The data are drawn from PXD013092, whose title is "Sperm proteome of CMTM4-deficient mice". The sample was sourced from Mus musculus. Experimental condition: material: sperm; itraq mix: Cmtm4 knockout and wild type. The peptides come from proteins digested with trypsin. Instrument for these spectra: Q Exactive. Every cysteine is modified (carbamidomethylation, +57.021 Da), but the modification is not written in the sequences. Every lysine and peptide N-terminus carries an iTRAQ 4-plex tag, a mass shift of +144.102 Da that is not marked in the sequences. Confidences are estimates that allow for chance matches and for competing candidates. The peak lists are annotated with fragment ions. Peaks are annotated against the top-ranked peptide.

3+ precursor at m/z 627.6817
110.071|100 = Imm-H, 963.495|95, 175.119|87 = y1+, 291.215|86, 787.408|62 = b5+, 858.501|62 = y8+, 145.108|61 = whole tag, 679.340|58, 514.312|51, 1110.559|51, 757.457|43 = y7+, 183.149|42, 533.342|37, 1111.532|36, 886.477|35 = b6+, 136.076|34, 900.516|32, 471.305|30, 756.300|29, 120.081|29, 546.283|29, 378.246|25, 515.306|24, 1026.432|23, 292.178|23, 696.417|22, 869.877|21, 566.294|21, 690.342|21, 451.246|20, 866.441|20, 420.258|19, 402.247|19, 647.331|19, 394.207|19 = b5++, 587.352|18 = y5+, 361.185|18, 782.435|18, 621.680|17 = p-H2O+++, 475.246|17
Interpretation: LRDEEVHTGLGELLR
Probability: 0.90
Calculated mass: 1880.0238 Da
Error: -0.3 ppm
Intensity explained: 34%
Cleavages seen: 6 of 14
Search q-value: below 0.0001
Precursor neutral mass: 1880.023 Da